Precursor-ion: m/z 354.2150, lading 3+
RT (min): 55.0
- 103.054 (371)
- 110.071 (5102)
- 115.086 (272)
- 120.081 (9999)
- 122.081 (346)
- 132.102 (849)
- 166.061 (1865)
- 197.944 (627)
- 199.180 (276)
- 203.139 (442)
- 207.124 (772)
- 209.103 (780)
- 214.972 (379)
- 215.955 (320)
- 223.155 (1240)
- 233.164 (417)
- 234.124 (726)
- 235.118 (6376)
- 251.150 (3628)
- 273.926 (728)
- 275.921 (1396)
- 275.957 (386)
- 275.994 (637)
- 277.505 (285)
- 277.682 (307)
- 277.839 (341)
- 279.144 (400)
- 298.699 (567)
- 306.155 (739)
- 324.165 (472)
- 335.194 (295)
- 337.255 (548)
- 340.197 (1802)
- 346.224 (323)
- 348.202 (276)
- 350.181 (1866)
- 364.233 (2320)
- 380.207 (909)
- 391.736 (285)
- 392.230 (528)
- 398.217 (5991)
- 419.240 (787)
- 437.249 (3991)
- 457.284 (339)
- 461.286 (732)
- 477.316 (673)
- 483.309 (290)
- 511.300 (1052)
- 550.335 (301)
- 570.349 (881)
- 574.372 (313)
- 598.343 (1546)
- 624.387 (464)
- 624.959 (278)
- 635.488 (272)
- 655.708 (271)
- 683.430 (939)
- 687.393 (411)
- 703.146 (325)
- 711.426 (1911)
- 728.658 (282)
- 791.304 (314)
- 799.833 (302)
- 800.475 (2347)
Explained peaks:
ion	m/z
immonium H	110.071
immonium F	120.081
y1	132.102
y2	203.139
int. PH-CO	207.124
int. HA	209.103
int. LH-CO	223.155
a2	233.164
int. PH	235.118
int. LH	251.150
int. PHA	306.155
y3	340.197
int. IPH	348.202
int. LHL	364.233
b3-H2O	380.207
b3	398.217
y4-H2O	419.240
y4	437.249
y8 2+	457.284
int. HLIP	461.286
int. LHLI	477.316
a4	483.309
b4	511.300
y5	550.335
b5	624.387
y7	800.475
Assignment: FLHLIPHAL (confident, 99%)
PTMs: none; Elemental formula: C53H81N13O10; Calculated monoisotopic mass: 1059.6229 Da; Backbone bonds with an ion: 8 of 8; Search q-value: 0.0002; Protein match: Zinc transporter SLC39A7 (SLC39A7, Q92504); Taxon: Homo sapiens

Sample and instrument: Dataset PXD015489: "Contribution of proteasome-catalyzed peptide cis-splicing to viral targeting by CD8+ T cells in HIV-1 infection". The sample was taken from Homo sapiens. There was no protease digestion in this experiment. Recorded on Orbitrap Fusion Lumos.